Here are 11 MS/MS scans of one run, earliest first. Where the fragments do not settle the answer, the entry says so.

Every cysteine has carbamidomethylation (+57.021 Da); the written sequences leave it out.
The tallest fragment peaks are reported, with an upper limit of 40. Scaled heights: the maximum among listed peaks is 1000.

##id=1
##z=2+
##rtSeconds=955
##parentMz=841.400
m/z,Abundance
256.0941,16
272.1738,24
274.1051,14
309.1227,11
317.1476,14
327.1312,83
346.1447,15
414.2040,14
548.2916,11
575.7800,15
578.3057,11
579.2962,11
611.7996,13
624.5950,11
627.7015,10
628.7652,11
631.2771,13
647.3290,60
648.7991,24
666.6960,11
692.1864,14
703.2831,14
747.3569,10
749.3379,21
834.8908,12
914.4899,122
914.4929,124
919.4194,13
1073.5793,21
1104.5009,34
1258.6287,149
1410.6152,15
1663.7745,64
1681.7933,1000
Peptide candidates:
1. GKTQYANQNEFEPR [0.90]
Explained peaks: 1681.7933 precursor; 1104.5009 y9; 272.1738 y2; 1410.6152 b12; 919.4194 y7; 548.2916 y4

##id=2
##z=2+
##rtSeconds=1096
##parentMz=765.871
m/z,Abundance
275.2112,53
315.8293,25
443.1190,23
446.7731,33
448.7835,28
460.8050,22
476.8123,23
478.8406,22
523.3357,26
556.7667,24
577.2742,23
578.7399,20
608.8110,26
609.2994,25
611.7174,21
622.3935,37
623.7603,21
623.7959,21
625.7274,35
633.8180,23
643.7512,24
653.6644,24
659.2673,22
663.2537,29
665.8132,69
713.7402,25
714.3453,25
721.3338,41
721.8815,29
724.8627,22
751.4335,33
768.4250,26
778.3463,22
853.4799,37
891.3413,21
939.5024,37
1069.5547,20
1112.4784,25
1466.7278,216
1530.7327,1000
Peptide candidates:
1. TVDM(ox)ESTEVFTKK [0.90]
Explained peaks: 1530.7327 precursor; 665.8132 y11^2+; 275.2112 y2; 622.3935 y5; 939.5024 y8; 751.4335 y6; 633.8180 y11-64^2+; 891.3413 b8-18

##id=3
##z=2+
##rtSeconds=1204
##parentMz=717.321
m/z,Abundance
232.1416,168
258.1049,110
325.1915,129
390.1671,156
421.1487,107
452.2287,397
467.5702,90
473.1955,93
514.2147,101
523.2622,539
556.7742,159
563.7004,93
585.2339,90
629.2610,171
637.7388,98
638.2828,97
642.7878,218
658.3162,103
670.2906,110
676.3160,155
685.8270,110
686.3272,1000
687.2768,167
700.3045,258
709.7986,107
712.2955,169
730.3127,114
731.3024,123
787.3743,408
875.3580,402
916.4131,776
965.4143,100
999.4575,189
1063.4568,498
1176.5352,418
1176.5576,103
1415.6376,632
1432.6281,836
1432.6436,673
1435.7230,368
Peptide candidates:
1. EQIM(ox)ETYAGYGR [0.99]
Explained peaks: 686.3272 y6; 916.4131 y8; 523.2622 y5; 1063.4568 y9; 1176.5352 y10; 787.3743 y7; 452.2287 y4; 999.4575 y9-64; 629.2610 b5-18; 232.1416 y2; 390.1671 internal IM(ox)E; 731.3024 b6-17; 730.3127 b6-18; 258.1049 b2

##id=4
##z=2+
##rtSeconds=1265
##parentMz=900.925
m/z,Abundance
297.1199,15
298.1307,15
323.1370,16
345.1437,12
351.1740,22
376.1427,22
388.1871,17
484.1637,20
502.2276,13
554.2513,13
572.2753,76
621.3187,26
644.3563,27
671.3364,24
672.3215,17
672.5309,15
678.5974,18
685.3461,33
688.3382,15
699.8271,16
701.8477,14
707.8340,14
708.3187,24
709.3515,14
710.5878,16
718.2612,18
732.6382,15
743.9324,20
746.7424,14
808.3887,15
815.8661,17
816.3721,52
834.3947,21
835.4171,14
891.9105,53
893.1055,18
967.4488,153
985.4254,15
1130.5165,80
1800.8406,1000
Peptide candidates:
1. VASEQGVYPADMDYKK [0.90]
Explained peaks: 1800.8406 precursor; 967.4488 y8; 1130.5165 y9; 891.9105 precursor-18^2+; 671.3364 b7; 834.3947 b8; 815.8661 y14^2+; 707.8340 y12^2+; 554.2513 b6-18

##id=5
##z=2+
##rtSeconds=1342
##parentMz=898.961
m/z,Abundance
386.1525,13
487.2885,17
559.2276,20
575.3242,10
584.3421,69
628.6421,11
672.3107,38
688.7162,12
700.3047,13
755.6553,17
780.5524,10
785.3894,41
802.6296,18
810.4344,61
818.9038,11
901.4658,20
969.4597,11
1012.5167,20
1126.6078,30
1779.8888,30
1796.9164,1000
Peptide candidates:
1. ACQQALLTTPEPPKDK [0.90]
Explained peaks: 1796.9164 precursor; 584.3421 y5; 810.4344 y7; 785.3894 b7; 672.3107 b6; 559.2276 b5; 1012.5167 y9; 487.2885 y4

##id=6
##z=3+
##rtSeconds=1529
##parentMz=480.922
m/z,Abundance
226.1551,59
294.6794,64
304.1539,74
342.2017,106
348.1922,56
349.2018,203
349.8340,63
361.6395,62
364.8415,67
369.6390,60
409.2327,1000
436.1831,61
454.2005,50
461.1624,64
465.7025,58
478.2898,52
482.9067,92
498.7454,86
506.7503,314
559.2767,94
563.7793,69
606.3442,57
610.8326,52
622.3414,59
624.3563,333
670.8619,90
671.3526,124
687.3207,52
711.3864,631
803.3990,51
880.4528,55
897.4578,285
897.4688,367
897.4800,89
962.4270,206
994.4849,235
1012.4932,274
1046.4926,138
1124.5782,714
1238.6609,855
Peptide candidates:
1. TTLLDWSSKPHR [0.99]
Explained peaks: 409.2327 y3; 1238.6609 y10; 711.3864 y6; 897.4688 y7; 624.3563 y5; 506.7503 y8^2+; 1012.4932 y8; 994.4849 y8-18; 342.2017 internal LLD; 226.1551 internal KP; 606.3442 y5-18; 610.8326 y10-18^2+

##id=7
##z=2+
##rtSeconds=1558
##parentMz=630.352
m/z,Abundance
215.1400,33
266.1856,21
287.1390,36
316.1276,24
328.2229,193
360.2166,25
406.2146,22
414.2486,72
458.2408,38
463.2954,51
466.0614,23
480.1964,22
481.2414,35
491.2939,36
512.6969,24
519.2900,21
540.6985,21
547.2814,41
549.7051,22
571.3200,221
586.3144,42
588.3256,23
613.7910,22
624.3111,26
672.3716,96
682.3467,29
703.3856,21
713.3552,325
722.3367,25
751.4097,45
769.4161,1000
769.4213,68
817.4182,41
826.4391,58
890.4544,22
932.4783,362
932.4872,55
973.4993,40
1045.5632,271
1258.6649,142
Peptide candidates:
1. TILYPTPNAAAK [0.90]
Explained peaks: 1045.5632 y10; 571.3200 y6; 328.2229 b3; 672.3716 y7; 769.4213 y8; 932.4872 y9; 463.2954 a4; 751.4097 y8-18; 458.2408 y9-17^2+; 491.2939 b4; 481.2414 internal PTPNA; 215.1400 b2

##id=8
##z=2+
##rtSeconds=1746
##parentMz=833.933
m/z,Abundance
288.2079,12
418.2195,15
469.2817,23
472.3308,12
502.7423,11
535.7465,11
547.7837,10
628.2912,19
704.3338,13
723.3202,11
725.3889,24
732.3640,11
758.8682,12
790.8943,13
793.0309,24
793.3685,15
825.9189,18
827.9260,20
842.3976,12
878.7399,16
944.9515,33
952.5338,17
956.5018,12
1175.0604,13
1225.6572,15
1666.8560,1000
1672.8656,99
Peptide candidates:
1. SKGAMSETQAGFLIAR [0.60]
Explained peaks: 1666.8560 precursor; 472.3308 y4

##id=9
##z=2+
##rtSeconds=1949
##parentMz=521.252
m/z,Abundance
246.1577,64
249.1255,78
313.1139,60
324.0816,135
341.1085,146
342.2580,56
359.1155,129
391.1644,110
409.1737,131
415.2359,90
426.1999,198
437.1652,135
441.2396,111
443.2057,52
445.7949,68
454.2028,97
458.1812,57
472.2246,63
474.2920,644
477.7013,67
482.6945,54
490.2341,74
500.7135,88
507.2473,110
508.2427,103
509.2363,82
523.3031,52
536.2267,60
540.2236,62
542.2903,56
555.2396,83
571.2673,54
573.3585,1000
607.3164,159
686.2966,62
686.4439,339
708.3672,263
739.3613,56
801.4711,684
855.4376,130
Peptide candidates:
1. GEFTVFDAR [0.90]
Explained peaks: 708.3672 y6; 607.3164 y5; 855.4376 y7; 508.2427 y4; 490.2341 y4-18; 246.1577 y2

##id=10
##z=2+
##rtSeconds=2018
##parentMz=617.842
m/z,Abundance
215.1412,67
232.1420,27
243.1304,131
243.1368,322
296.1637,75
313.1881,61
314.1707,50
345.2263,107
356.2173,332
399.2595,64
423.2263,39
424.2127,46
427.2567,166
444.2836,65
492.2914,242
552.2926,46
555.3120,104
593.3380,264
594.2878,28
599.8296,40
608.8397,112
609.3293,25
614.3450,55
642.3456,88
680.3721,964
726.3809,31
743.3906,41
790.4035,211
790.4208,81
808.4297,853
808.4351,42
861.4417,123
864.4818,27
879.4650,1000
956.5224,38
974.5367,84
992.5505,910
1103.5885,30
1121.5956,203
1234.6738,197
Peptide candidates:
1. IELAQSTFIGR [0.99]
Explained peaks: 879.4650 y8; 680.3721 y6; 992.5505 y9; 808.4297 y7; 356.2173 b3; 243.1368 b2; 593.3380 y5; 492.2914 y4; 1121.5956 y10; 1234.6738 precursor; 427.2567 b4; 608.8397 precursor-18^2+; 345.2263 y3; 555.3120 b5; 642.3456 b6; 974.5367 y9-18; 790.4208 y7-18; 215.1412 a2; 399.2595 a4; 313.1881 internal LAQ; 314.1707 internal ELA; 552.2926 y10-18^2+; 743.3906 b7; 1103.5885 y10-18; 232.1420 y2; 609.3293 precursor-17^2+

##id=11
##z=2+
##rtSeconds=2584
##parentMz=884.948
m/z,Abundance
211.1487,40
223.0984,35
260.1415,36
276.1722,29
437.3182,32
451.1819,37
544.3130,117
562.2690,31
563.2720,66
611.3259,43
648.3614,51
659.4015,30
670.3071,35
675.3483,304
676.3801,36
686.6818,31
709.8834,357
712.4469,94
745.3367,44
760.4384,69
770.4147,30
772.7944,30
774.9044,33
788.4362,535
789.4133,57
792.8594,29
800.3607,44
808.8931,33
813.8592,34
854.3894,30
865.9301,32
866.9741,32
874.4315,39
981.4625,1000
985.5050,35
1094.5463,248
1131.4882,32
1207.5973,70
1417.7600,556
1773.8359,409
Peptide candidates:
1. GYMPILLPSGETAYTR [0.90]
Explained peaks: 981.4625 y9; 1417.7600 y13; 788.4362 b7; 675.3483 b6; 1094.5463 y10; 760.4384 a7; 774.9044 y14^2+; 562.2690 b5; 770.4147 b7-18

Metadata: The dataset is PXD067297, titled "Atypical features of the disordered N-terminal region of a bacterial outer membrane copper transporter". Species: Caulobacter vibrioides NA1000. Sample details: strain: NA1000; medium: PYE. Enzyme used for proteolysis: trypsin. The spectra were recorded on timsTOF Pro.